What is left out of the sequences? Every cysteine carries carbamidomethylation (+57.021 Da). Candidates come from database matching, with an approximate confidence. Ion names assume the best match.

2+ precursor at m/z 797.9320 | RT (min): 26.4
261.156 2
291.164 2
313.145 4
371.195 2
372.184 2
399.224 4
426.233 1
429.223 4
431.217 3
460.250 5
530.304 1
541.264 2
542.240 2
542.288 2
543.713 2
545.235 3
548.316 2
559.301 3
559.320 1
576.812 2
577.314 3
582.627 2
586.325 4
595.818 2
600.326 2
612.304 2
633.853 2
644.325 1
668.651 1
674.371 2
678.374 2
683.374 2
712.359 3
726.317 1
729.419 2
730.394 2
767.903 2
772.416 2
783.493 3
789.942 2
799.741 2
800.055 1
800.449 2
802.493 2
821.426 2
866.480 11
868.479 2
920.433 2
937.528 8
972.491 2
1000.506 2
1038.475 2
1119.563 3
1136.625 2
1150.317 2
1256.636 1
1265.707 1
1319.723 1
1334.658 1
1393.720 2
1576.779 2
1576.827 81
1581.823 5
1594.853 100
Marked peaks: 261.156 y3 | 460.250 y5 | 559.320 y6 | 729.419 y8 | 866.480 y9 | 937.528 y10 | 683.374 y14^2 | 372.184 y4-17 | 542.288 y6-17 | 674.371 y14-18^2 | 313.145 b3-18 | 426.233 b4-18 | 541.264 b5-18 | 542.240 b5-17 | 712.359 b7-17 | 920.433 b9-17 | 559.301 b11-18^2 | 1594.853 precursor
Best candidate: QTTIDVAHAVVAQGGK, probability 90%
Formula: C68H115N21O23
Explained intensity: 46%
Taxon: Caulobacter vibrioides
Specificity: one end was not made by the enzyme
Residues whose order the peaks leave open: Q1-T2, T3-V6, A9-V10, A12-Q13, G14-K16

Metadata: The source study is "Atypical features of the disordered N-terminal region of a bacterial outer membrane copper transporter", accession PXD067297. This one is from Caulobacter vibrioides NA1000. Enzymatic digestion was performed using trypsin. Instrument for these spectra: timsTOF Pro.